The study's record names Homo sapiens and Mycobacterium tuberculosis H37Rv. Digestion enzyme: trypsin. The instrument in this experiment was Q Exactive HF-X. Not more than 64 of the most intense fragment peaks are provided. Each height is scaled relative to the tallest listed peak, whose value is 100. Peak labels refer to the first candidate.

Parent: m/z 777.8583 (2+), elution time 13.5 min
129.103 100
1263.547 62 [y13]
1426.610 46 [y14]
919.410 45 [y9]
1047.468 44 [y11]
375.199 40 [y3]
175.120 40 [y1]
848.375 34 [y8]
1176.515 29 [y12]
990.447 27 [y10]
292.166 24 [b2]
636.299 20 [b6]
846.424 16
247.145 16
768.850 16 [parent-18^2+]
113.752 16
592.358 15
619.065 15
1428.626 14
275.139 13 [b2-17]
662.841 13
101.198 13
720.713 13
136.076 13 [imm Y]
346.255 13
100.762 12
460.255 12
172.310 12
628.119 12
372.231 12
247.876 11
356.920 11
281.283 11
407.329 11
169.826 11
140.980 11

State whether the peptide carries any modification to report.
No reportable modification.

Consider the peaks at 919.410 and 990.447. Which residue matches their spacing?
The gap is 71.037, which matches alanine (A), residue mass 71.037.

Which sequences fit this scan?
KYSEGAAAGTEDAER (very strong, 99%)

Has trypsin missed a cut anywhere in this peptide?
The count is 1, after K1.

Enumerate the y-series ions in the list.
y1, y3, y8, y9, y10, y11, y12, y13 and y14.